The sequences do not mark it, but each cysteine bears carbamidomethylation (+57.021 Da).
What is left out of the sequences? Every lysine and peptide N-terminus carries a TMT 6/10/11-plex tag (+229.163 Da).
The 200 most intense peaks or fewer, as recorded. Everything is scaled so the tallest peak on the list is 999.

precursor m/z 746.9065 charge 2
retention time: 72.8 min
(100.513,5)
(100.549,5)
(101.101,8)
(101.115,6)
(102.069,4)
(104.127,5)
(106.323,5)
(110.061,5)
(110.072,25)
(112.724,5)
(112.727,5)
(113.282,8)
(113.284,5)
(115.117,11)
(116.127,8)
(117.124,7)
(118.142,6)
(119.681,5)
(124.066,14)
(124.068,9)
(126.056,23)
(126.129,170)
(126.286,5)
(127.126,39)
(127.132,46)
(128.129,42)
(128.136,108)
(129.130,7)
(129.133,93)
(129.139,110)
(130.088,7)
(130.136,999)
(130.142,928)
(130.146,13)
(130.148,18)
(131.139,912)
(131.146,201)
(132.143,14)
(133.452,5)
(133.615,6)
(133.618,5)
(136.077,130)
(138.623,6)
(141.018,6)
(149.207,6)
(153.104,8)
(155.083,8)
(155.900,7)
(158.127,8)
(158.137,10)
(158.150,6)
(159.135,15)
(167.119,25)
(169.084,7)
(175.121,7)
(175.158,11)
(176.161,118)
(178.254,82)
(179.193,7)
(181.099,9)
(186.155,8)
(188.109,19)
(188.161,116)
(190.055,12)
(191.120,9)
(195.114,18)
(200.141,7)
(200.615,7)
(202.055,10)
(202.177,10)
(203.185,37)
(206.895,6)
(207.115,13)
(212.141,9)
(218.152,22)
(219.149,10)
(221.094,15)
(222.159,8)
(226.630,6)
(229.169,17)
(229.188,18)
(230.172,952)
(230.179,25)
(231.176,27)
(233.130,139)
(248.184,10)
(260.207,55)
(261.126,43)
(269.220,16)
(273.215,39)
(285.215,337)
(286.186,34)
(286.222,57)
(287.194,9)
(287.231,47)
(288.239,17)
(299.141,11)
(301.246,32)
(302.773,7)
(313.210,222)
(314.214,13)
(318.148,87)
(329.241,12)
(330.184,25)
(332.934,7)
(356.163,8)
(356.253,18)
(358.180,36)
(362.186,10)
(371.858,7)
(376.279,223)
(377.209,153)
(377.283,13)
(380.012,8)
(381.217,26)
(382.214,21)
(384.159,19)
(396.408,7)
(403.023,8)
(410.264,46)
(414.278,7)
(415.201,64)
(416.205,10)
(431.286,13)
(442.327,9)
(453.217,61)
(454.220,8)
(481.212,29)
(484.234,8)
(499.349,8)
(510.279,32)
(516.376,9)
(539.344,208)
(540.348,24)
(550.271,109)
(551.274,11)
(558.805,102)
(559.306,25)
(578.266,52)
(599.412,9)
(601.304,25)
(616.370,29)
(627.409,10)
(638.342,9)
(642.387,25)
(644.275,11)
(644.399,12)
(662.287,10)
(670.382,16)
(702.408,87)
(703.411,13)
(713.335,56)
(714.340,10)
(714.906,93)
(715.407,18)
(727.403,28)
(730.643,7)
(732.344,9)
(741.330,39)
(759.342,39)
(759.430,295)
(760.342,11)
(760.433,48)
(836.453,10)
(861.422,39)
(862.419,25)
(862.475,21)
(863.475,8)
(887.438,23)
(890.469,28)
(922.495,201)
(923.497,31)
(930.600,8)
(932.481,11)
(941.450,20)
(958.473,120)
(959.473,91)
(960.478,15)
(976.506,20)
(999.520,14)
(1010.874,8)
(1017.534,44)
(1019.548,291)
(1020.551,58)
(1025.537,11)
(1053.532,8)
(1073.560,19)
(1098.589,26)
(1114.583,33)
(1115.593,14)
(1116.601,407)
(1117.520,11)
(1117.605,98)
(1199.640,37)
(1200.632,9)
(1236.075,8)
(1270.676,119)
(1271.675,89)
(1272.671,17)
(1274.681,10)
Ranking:
1) M[+15.9949]PPYGYYK, high
Molecular formula: C66[13C]8H107N11[15N]2O17S
Monoisotopic mass: 1491.7838 Da
Mass error: +9.8 ppm
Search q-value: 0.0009
Source protein: Reductive dehalogenase (Dhaf_0711, B8FVY9)
Protein positions: 213-220
Protein's organism: Desulfitobacterium hafniense
Residues the ladder does not order: none
Identified fragments:
126.13 tag reporter
127.13 tag reporter
127.13 tag reporter
128.13 tag reporter
128.14 tag reporter
129.13 tag reporter
129.13 tag reporter
129.14 tag reporter
130.14 tag reporter
130.14 tag reporter
130.15 tag reporter
130.15 tag reporter
131.14 tag reporter
131.15 tag reporter
132.14 tag reporter 13C
136.08 immonium Y
230.17 cleaved tag
231.18 cleaved tag 13C
318.15 internal PYG
358.18 internal PPY
376.28 y1
377.21 b1
377.28 y1 13C
384.16 internal YGY
410.26 b2-CH4SO
415.20 internal PPYG
416.21 internal PPYG 13C
481.21 internal PYGY
510.28 y6^2+
539.34 y2
540.35 y2 13C
558.81 y7^2+
559.31 y7^2+ 13C
578.27 internal PPYGY
644.28 internal PYGYY
670.38 b4-CH4SO
702.41 y3
703.41 y3 13C
714.91 precursor-CH4SO^2+
715.41 precursor-CH4SO^2+ 13C
727.40 b5-CH4SO
741.33 internal PPYGYY
759.43 y4
760.43 y4 13C
890.47 b6-CH4SO
922.50 y5
923.50 y5 13C
1019.55 y6
1020.55 y6 13C
1053.53 b7-CH4SO
1116.60 y7
1117.61 y7 13C

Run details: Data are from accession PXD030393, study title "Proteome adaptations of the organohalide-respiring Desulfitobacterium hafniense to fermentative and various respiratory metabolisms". The biological source of the sample is Desulfitobacterium hafniense DCB-2. The proteins had been digested by trypsin. The spectra come from Orbitrap Fusion Lumos, and fragmentation was by HCD.